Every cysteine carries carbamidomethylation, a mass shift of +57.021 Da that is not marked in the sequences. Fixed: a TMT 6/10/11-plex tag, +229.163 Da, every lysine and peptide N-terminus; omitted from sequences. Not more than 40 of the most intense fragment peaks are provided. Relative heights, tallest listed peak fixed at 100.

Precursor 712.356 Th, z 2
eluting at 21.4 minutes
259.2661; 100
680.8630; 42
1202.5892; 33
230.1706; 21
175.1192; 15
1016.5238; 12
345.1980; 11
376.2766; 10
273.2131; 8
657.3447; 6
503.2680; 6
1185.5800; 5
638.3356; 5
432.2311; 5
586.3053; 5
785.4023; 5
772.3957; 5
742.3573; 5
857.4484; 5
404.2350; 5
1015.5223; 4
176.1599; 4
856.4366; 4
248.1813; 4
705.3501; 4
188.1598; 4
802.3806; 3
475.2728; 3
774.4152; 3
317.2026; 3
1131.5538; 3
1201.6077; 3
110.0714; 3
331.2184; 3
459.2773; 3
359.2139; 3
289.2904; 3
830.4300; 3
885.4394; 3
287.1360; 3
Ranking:
  DSAM[+15.9949]AQASLER [very likely]
Modifications: oxidation on M4
Monoisotopic mass: 1422.6976 Da
Share of listed intensity explained: 28%
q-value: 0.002
Protein's organism: Bacillus subtilis
Measured neutral mass: 1422.697 Da
Order not fixed by the main ion series: A5-E10
Fragment matches: 230.1706 whole tag, 175.1192 y_1, 345.1980 b_1, 657.3447 b_5-CH4SO, 503.2680 b_3, 432.2311 b_2, 586.3053 b_4-CH4SO, 785.4023 b_6-CH4SO, 857.4484 y_8-CH4SO, 404.2350 a_2, 1015.5223 y_10-CH4SO, 856.4366 b_7-CH4SO, 475.2728 a_3, 774.4152 y_7, 317.2026 a_1, 287.1360 y_2-NH3

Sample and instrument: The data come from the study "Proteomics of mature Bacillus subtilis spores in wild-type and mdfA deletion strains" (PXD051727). Sample: Bacillus subtilis PY79. Protease: trypsin. Data acquired on Orbitrap Fusion.